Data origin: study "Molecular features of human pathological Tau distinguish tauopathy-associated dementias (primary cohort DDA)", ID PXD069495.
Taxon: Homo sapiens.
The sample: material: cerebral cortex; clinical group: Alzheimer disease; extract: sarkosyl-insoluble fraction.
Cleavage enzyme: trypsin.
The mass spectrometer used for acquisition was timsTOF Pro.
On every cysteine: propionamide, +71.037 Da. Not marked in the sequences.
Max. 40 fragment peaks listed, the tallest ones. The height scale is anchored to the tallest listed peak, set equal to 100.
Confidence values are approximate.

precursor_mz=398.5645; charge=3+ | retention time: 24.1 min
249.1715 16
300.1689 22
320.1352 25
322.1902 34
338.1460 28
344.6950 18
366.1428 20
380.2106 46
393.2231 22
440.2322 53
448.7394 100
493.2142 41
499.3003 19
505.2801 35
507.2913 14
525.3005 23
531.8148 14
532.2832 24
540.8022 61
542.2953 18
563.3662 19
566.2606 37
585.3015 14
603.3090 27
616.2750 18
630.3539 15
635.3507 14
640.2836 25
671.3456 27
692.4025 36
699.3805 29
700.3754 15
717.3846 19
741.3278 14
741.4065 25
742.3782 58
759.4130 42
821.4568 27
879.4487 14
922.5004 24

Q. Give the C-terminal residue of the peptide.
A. Arginine (R).

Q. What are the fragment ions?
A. 344.6950 -> y5(2+); 759.4130 -> y6 +A; 380.2106 -> y6(2+); 448.7394 -> y7(2+) +H; 505.2801 -> y8(2+) +L; 540.8022 -> y9(2+) +A; 635.3507 -> b6; 542.2953 -> y4-17; 671.3456 -> y5-17; 741.4065 -> y6-18; 742.3782 -> y6-17; 879.4487 -> y7-17; 440.2322 -> y7-17(2+); 532.2832 -> y9-17(2+); 320.1352 -> internal HAE-18; 322.1902 -> internal ALH; 338.1460 -> internal HAE; 393.2231 -> internal ALHA

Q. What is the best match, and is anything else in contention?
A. IALHAELDRR [high, 99%]

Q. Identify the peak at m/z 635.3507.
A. What appears at m/z 635.3507 is b6, namely the first 6 residues (IALHAE), charge 1+.

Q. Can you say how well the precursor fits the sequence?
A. The m/z should be 398.5632 in theory, so the error is +3.4 ppm.

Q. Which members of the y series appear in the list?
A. y5, y6, y7, y8 and y9.